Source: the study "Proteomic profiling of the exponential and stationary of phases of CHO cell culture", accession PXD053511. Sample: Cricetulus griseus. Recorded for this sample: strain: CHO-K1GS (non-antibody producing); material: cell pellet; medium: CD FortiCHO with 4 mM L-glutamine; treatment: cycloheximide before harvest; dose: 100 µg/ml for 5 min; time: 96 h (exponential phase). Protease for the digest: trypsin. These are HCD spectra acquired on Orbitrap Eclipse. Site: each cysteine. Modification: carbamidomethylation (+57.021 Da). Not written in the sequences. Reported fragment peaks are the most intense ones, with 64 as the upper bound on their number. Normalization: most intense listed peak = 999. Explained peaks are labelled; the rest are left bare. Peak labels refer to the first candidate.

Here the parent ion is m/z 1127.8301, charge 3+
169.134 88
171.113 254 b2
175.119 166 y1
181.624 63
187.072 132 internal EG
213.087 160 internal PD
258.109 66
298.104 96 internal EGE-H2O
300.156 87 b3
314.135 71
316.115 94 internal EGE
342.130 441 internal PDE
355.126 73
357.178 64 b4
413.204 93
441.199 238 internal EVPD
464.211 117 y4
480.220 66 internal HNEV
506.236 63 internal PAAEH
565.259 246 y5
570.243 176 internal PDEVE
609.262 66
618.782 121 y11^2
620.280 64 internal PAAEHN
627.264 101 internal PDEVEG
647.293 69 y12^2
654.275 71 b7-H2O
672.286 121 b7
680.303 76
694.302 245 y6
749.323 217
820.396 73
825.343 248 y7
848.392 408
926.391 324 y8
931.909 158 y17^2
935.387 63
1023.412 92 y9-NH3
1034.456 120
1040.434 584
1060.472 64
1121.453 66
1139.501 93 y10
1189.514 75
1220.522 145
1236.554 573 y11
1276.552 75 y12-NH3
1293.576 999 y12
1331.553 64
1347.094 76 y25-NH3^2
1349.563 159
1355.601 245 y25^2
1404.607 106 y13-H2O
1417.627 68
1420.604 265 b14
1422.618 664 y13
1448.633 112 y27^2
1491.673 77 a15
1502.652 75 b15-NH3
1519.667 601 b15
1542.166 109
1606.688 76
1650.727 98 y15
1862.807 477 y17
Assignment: AVEGEGEPAAEHNEVPDEVEGPVNTMETSSDR
Match confidence: 99%
Alternative assignments: none found
Modifications: none
Molecular formula: C137H213N39O59S
Theoretical neutral mass: 3380.4587 Da
Mass error: +2.9 ppm
Share of listed intensity explained: 75%
Backbone bonds with an ion: 18 of 31
Measured neutral mass: 3380.468 Da